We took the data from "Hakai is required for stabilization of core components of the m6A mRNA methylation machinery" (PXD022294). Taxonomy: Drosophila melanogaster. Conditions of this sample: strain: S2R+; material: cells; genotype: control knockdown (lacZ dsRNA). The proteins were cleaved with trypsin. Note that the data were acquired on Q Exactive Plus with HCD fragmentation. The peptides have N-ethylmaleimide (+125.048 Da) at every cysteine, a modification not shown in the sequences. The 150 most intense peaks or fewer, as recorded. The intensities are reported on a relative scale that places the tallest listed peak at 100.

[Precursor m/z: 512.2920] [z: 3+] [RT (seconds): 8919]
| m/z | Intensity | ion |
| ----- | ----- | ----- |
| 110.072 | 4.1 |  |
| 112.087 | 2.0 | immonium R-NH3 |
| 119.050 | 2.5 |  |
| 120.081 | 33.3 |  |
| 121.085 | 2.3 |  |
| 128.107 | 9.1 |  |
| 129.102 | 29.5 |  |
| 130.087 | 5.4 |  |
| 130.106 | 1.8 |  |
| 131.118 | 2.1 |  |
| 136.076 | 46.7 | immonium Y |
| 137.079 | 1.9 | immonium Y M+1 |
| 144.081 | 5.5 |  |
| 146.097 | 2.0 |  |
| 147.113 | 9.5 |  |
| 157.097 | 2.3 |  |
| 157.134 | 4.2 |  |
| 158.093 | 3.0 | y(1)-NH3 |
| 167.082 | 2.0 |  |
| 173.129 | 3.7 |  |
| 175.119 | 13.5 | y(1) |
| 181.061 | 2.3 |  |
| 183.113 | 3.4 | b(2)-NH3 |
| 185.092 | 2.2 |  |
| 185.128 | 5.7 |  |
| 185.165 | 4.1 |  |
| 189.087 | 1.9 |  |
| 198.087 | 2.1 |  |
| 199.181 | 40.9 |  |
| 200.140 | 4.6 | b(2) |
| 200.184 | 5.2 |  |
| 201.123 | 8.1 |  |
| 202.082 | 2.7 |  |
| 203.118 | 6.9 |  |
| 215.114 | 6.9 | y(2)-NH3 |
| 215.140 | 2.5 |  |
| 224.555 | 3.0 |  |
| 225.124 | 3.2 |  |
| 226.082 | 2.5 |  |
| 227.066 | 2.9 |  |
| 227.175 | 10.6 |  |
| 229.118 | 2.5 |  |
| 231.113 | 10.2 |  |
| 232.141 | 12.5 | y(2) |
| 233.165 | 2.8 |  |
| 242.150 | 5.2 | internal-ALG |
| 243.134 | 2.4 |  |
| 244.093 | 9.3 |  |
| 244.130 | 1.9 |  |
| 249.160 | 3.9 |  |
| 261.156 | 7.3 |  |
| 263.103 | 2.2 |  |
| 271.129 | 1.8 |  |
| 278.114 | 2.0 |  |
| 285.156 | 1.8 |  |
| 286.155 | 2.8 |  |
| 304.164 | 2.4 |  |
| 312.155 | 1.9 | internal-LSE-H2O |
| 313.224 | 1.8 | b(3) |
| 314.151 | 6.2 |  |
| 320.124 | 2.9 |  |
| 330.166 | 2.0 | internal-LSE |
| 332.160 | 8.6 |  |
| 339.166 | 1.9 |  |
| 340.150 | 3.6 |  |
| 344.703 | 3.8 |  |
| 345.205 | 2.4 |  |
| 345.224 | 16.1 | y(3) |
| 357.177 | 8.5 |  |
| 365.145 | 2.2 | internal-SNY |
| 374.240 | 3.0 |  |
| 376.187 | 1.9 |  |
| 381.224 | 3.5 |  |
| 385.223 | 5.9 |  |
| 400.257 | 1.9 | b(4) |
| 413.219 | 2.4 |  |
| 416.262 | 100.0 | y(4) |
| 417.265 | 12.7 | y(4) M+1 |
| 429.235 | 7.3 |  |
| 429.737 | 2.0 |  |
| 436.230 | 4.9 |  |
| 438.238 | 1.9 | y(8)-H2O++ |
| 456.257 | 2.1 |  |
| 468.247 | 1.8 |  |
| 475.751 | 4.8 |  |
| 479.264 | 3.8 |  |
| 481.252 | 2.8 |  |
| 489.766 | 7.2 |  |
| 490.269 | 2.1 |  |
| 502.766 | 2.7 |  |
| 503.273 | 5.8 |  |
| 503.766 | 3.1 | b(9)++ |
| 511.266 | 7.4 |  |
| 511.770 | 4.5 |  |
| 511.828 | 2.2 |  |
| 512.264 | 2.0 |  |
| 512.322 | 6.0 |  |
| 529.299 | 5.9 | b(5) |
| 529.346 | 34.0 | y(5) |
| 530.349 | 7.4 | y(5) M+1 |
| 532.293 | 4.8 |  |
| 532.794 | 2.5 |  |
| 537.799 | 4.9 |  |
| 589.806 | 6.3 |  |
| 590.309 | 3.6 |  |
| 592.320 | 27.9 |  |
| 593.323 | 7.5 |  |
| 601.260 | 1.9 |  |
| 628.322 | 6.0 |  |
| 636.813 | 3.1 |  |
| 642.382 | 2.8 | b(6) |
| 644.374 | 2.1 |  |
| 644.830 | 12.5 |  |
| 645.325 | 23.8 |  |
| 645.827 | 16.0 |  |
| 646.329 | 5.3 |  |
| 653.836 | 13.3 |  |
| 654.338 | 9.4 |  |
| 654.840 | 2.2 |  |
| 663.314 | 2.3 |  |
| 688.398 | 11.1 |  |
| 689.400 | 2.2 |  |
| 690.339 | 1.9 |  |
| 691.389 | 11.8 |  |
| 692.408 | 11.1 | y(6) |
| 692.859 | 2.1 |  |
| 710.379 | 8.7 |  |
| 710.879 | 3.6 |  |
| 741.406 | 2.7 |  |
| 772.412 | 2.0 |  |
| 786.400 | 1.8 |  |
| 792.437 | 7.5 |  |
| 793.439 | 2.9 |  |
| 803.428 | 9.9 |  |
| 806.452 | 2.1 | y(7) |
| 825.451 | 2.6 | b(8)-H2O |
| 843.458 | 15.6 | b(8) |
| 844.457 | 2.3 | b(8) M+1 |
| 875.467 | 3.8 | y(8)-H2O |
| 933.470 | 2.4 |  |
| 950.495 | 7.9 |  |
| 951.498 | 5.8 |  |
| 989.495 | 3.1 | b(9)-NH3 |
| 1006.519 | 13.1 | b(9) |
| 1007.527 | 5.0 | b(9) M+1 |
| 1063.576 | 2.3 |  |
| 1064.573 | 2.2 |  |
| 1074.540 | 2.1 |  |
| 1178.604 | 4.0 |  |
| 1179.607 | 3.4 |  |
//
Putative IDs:
#1 AKLSELSNYIALGR (confident)
Modifications: none; Theoretical neutral mass: 1533.8515 Da; Precursor error: +1.7 ppm; Cleavages seen: 12 of 13; Source protein: Midasin (Dmel\CG13185, A8DYB0); Position in protein: 3513-3526; Species: Drosophila melanogaster; Observed mass: 1533.854 Da